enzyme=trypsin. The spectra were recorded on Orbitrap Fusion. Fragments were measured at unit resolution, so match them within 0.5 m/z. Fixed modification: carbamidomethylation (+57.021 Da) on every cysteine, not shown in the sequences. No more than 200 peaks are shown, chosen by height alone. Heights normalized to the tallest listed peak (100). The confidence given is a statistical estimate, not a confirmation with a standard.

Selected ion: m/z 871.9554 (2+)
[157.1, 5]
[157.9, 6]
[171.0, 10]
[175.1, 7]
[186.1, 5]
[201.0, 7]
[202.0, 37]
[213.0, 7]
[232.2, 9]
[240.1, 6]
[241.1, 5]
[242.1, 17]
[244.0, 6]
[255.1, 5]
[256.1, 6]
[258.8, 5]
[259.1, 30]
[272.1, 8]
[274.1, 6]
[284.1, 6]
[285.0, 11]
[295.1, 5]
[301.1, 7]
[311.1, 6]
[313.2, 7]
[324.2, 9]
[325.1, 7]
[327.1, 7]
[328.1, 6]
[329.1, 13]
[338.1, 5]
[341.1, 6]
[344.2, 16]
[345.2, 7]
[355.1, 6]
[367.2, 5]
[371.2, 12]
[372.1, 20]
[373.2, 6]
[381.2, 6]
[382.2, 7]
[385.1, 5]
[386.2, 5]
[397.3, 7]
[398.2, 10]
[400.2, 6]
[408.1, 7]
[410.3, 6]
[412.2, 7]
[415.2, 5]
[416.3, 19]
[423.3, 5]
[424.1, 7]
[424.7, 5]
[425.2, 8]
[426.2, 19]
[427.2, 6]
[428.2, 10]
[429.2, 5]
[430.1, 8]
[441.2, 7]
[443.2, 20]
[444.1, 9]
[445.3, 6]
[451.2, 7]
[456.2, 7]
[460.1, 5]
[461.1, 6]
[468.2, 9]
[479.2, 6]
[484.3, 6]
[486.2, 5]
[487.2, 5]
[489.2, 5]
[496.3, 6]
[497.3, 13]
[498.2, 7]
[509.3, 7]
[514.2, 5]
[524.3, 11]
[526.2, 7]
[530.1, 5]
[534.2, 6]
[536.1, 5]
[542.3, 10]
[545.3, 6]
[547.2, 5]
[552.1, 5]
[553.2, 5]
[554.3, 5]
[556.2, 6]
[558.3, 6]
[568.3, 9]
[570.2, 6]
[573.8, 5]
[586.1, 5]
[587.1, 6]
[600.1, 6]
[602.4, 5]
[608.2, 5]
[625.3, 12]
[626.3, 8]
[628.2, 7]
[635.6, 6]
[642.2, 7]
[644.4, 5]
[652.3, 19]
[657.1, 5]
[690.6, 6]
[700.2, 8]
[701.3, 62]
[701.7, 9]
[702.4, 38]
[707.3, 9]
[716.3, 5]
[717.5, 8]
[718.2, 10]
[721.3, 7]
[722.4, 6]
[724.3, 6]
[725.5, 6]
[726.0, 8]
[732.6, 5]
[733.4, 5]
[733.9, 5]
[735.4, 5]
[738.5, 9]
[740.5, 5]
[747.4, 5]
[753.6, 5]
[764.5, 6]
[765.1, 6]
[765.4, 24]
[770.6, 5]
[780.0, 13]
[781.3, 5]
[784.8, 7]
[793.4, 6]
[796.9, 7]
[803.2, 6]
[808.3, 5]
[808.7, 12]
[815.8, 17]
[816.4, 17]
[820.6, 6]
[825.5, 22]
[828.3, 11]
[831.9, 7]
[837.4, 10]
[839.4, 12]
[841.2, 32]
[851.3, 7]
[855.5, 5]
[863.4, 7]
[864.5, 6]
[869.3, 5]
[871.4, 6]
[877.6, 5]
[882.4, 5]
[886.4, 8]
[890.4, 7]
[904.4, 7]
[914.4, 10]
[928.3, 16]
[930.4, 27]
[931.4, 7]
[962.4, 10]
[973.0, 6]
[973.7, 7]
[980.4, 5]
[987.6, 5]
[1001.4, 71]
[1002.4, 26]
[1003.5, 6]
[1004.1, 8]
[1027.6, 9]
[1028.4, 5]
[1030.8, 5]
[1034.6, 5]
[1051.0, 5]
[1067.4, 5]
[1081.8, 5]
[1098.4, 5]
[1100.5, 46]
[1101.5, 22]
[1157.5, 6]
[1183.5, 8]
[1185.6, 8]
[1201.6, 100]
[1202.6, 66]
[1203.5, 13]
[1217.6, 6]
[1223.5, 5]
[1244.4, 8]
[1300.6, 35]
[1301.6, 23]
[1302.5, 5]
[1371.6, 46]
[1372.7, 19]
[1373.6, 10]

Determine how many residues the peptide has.
The peptide is 18 residues long.

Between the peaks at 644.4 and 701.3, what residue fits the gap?
The distance between the peaks is 56.9, which fits the residue mass of glycine (G), 57.0.

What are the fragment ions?
* 175.1 = y1 +R
* 232.2 = y2 +G
* 416.3 = y4 +AL
* 545.3 = y5 +E
* 644.4 = y6 +V
* 701.3 = y7 +G
* 816.4 = y8 +D
* 930.4 = y9 +N
* 1001.4 = y10 +A
* 1100.5 = y11 +V
* 1201.6 = y12 +T
* 1300.6 = y13 +V
* 1371.6 = y14 +A
* 202.0 = b2 +NS
* 259.1 = b3 +G
* 372.1 = b4 +L
* 443.2 = b5 +A
* 542.3 = b6 +V
* 157.1 = y1-H2O
* 327.1 = y3-H2O
* 398.2 = y4-H2O
* 242.1 = b3-NH3
* 355.1 = b4-NH3
* 425.2 = b5-H2O
* 426.2 = b5-NH3
* 524.3 = b6-H2O
* 625.3 = b7-H2O
* 724.3 = b8-H2O
* 344.2 = a4
* 415.2 = a5
* 514.2 = a6
* 373.2 = b4 isotope
* 427.2 = b5-NH3 isotope
* 931.4 = y9 isotope
* 1002.4 = y10 isotope
* 1101.5 = y11 isotope
* 1202.6 = y12 isotope
* 1301.6 = y13 isotope
* 1372.7 = y14 isotope

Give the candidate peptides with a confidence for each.
- NSGLAVTVANDGVEALGR (prob. 99%)

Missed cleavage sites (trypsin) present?
Count: 0.

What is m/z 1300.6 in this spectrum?
m/z 1300.6 corresponds to y13, i.e. the last 13 residues (VTVANDGVEALGR), charge 1+.

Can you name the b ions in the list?
b2, b3, b4, b5 and b6.

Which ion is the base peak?
The identity of the m/z 1201.6 peak is y12: the last 12 residues (TVANDGVEALGR), charge 1+.